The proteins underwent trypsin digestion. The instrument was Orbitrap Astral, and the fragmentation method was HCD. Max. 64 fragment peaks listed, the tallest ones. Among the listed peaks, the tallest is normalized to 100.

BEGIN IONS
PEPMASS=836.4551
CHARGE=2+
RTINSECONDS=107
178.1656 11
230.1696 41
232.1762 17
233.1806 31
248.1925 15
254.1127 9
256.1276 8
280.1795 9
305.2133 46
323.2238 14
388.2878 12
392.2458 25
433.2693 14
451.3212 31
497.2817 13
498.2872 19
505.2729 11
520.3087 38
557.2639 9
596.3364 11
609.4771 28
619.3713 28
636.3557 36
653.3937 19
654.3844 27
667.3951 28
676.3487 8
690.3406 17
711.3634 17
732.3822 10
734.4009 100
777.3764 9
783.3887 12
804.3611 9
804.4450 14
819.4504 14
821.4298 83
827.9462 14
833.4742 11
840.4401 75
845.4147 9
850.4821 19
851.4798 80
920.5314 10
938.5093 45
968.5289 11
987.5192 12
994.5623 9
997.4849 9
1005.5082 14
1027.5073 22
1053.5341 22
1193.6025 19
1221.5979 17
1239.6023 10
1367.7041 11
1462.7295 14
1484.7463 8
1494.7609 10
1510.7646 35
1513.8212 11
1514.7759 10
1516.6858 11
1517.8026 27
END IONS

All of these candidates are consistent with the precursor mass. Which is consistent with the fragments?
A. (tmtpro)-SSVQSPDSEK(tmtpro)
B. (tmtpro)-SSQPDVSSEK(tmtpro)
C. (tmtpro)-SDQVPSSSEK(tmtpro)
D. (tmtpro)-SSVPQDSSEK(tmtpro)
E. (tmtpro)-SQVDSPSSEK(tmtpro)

(tmtpro)-SQVDSPSSEK(tmtpro), candidate E. Per candidate, the matched b and y ions number 5 for A, 6 for B, 7 for C, 5 for D and 12 for E.

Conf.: 0.99
Annotation:
ion	m/z
tag ion	305.2133
b1	392.2458
y1	451.3212
b2	520.3087
b3	619.3713
y3	667.3951
b4	734.4009
b5	821.4298
parent-17(2+)	827.9462
y5-18	833.4742
y5	851.4798
y6	938.5093
b7-18	987.5192
b7	1005.5082
y7	1053.5341
a9	1193.6025
b9	1221.5979